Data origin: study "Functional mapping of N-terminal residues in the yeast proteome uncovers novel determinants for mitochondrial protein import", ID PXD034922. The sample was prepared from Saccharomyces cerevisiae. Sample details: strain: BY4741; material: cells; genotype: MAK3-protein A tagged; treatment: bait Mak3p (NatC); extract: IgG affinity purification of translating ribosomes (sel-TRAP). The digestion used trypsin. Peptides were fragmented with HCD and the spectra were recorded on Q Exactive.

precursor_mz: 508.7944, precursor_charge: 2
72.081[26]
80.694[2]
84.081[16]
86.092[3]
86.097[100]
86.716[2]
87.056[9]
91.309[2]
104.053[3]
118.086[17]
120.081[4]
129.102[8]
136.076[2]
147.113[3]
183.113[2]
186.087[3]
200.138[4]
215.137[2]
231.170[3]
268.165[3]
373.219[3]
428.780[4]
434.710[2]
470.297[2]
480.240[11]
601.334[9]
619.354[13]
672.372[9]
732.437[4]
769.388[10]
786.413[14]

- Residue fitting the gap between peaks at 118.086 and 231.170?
  The distance between the peaks is 113.084, which fits the residue mass of leucine or isoleucine (L/I), 113.084.

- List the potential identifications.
  KVELMANIV
Confidence: 0.99

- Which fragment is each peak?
  118.086 -> y1 | 231.170 -> y2 | 470.297 -> b4 | 601.334 -> b5 | 672.372 -> b6 | 786.413 -> b7 | 769.388 -> b7-17 | 186.087 -> int. AN | 72.081 -> imm(V) | 84.081 -> imm(K-17) | 86.097 -> imm(L/I) | 87.056 -> imm(N) | 104.053 -> imm(M)

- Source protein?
  N-alpha-acetyltransferase 38, NatC auxiliary subunit (MAK31, P23059), residues 80 to 88.

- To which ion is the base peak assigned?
  m/z 86.097 is imm(L/I): the immonium ion of leucine or isoleucine.

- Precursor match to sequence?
  Compared with the calculated m/z (508.7941), the error amounts to +0.6 ppm.